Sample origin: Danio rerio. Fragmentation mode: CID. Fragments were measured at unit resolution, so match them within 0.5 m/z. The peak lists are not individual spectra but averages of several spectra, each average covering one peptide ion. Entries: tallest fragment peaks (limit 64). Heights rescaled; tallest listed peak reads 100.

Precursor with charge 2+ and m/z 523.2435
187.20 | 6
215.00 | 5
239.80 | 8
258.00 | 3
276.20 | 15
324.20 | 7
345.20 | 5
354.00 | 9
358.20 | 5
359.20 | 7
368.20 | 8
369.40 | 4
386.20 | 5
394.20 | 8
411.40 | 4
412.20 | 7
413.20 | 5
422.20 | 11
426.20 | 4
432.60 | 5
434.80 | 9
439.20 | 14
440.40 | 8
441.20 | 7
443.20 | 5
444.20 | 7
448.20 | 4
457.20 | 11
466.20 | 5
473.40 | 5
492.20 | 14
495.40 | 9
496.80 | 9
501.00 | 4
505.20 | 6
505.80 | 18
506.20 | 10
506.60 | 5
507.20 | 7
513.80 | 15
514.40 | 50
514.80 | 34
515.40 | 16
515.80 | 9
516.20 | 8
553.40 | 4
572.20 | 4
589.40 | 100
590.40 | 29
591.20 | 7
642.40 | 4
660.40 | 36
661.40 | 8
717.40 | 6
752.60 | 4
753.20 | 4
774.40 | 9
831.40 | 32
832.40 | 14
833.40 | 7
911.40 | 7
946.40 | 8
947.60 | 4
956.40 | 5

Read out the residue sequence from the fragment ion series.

The precursor appears at m/z 523.2435 with charge 2+; its neutral mass is 1044.472 Da.

Here is the y series, read from the C-terminus and starting from water plus a proton (19.018):
y2 276.20: +257.18 = possibly A + W, or E + K/Q, or R + T (order not shown)
y4 492.20: +216.00 = possibly C + L/I, or D + T, or E + S (order not shown)
y5 589.40: +97.20 = P
y6 660.40: +71.00 = A
y7 774.40: +114.00 = N
y8 831.40: +57.00 = G
y9 946.40: +115.00 = D
Subtract the last y ion from the whole peptide (MH+): 99.08 = V

b ladder (N-terminus first), start = proton (1.007):
b(n) 386.20: +385.19 = a stretch of undetermined residues
b(n) 457.20: +71.00 = A

What the steps support is VDGNAP[216.00][257.18]; they leave the rest open.

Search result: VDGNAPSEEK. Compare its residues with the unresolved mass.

216.00 Da is SE, whose residues add up to 216.075.
257.18 Da is EK, whose residues add up to 257.138.
The peptide's calculated mass is 1044.472 Da.

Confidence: very strong
Fragment annotation:
y2: 276.20
y4: 492.20
y5: 589.40
y6: 660.40
y7: 774.40
y8: 831.40
y9: 946.40
b4: 386.20
b5: 457.20
y5-NH3: 572.20
y6-H2O: 642.40
b4-H2O: 368.20
b5-H2O: 439.20
a2: 187.20
a4: 358.20
p-H2O^2+: 514.40
y5 isotope: 590.40
y6 isotope: 661.40
y8 isotope: 832.40
y9 isotope: 947.60